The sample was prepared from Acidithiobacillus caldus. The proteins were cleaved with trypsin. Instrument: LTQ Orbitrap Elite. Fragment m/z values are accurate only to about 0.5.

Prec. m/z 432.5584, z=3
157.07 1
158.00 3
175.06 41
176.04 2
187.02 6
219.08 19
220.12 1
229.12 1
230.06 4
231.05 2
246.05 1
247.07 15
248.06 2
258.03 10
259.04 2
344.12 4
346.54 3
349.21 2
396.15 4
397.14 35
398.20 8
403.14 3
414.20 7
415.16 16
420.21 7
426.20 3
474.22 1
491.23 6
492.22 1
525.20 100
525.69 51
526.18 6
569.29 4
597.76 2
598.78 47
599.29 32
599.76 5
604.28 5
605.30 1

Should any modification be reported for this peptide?
The answer is no.

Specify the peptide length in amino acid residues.
12 residues.

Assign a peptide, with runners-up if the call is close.
  VFGRCELAAAMK (99%)

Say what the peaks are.
y(3) 2+	175.06
a(2)	219.08
b(2)	247.07
y(4)	420.21
y(5)	491.23
y(5) 13C	492.22
y(10) 2+	525.20
y(11) 2+	598.78
y(6)	604.28
y(6) 13C	605.30

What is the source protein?
Lysozyme C (LYZ, P00698, Gallus gallus), residues 20 to 31.

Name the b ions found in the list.
b2.

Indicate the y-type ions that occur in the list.
y3, y4, y5, y6, y10 and y11.

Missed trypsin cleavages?
1: after R4.